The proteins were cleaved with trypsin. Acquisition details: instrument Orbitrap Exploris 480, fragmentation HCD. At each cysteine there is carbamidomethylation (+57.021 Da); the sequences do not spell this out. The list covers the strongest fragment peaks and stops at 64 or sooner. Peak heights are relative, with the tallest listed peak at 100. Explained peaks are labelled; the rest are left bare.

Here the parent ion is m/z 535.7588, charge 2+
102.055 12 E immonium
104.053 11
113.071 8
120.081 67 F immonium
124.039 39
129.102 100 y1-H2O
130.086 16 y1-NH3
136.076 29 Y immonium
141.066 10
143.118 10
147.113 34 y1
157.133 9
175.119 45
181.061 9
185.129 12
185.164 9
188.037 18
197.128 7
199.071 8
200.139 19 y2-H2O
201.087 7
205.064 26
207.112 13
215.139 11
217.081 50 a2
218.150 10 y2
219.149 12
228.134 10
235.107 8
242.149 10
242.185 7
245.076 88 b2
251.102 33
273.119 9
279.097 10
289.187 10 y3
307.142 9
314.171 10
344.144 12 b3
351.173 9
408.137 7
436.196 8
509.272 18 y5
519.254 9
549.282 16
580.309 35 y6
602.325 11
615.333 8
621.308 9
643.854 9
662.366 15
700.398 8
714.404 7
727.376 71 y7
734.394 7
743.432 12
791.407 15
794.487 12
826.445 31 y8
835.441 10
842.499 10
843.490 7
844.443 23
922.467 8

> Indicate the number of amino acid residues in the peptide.
10 amino acid residues.

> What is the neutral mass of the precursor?
The m/z less the proton mass (1.00728), all multiplied by 2, is 1069.503 Da.

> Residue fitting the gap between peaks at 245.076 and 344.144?
The peaks are 99.068 apart, matching valine (V) with residue mass 99.068.

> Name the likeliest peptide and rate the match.
DEVFAGYAAK
Confidence: high

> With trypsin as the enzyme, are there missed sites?
Zero missed sites.

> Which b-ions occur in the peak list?
b2 and b3.

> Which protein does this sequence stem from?
Chaperone protein HtpG (htpG, A0A6N2VXT5, Bacteroides intestinalis), residues 638 to 647 (other genes whose proteins hold it: 5).